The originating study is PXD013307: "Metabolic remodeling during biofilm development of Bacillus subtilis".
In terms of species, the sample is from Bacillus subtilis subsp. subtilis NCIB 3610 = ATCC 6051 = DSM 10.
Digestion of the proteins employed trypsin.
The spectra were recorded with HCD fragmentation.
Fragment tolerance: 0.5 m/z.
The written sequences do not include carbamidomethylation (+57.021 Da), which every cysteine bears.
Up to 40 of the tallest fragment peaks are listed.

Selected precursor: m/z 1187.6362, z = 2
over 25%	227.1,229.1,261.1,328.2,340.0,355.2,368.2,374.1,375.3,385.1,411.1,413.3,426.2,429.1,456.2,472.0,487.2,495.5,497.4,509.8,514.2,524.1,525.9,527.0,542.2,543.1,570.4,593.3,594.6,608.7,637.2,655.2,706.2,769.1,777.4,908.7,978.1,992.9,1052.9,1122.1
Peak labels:
* 261.1 = y2 +NK
* 374.1 = y3 +L
* 487.2 = y4 +I
* 429.1 = b4
* 542.2 = b5 +L
* 655.2 = b6 +L
* 411.1 = b4-H2O
* 524.1 = b5-H2O
* 637.2 = b6-H2O
Proposed peptide: EIADLLIDQIEFCDVLILNK, probable, 90%
PTMs: only the fixed ones
Elemental formula: C107H176N24O34S
Monoisotopic mass: 2373.2502 Da
Precursor error: +3.2 ppm
Intensity explained: 29%
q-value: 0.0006
Species: Bacillus subtilis
Residues whose order the peaks leave open: E1-D4, I7-L16, N19-K20